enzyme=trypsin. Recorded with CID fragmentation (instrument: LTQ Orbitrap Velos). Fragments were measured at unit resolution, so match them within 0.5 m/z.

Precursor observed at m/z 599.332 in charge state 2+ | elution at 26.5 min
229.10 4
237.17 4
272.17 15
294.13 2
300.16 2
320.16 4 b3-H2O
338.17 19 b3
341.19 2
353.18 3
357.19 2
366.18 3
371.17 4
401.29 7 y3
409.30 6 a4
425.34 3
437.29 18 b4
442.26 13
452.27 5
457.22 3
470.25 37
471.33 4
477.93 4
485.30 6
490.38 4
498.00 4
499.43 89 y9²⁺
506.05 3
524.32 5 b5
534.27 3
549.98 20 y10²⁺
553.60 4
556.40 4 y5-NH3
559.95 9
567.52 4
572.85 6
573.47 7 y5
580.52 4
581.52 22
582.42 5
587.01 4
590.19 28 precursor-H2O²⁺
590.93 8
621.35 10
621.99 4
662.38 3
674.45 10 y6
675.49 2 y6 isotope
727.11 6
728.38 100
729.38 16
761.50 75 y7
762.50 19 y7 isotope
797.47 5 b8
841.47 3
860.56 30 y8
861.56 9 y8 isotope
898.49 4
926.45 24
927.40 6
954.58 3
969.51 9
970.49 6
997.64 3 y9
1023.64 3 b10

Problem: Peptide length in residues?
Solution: It contains 11 residues.

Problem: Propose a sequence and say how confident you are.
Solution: VTHVSTGDILR
P(correct): 0.99

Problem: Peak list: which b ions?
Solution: b3, b4, b5, b8 and b10.